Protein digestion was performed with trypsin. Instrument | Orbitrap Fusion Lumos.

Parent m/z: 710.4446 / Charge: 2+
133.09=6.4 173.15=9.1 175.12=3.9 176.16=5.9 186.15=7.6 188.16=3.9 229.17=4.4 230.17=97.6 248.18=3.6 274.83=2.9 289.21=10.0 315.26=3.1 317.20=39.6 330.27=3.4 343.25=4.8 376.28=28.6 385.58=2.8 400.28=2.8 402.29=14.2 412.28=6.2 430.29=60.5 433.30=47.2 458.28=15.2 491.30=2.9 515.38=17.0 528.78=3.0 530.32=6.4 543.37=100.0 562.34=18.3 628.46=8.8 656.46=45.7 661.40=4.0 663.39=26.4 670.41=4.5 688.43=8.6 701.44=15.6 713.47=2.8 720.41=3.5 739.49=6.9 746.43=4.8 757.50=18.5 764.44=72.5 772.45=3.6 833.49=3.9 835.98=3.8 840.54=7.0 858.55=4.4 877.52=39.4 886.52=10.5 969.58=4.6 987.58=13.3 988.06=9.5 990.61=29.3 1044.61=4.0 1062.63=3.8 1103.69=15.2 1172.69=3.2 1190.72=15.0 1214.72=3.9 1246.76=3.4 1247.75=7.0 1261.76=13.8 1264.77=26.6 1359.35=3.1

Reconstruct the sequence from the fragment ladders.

The precursor sits at m/z 710.4446 with charge 2+, so the neutral mass is 1418.875 Da.

y ions: C-terminus first, starting mass water plus a proton (19.018):
y1 376.28: +357.26 = K(+229.16)
y2 433.30: +57.02 = G
y3 562.34: +129.04 = E
y4 663.39: +101.05 = T
y5 764.44: +101.05 = T
y6 877.52: +113.08 = L/I
y7 990.61: +113.09 = L/I
y8 1103.69: +113.08 = L/I
Gap from the last y ion to MH+: 316.19 = S with the terminal +229.16

In the b series, reading runs from the N-terminus and begins at a proton (1.007):
b1 317.20: +316.19 = S with the terminal +229.16
b2 430.29: +113.09 = L/I
b3 543.37: +113.08 = L/I
b4 656.46: +113.09 = L/I
b5 757.50: +101.04 = T
b6 858.55: +101.05 = T
b 1044.61: +186.06 = perhaps W, or A + D, or E + G (order unknown)
MH+ less water exceeds the last b ion by 357.26, corresponding to K(+229.16)

So the match is [TMT6plex]-SLLITTEGK[TMT6plex], and its mass works out to 1418.875 Da. Caveat: nothing in these steps tells L from I.

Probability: 99%
Peaks accounted for:
230.17	tag ion
289.21	a1
317.20	b1
376.28	y1
402.29	a2
412.28	b2-H2O
430.29	b2
433.30	y2
515.38	a3
543.37	b3
562.34	y3
628.46	a4
656.46	b4
663.39	y4
701.44	prec-H2O++
739.49	b5-H2O
746.43	y5-H2O
757.50	b5
764.44	y5
840.54	b6-H2O
858.55	b6
877.52	y6
969.58	b7-H2O
990.61	y7
1044.61	b8
1103.69	y8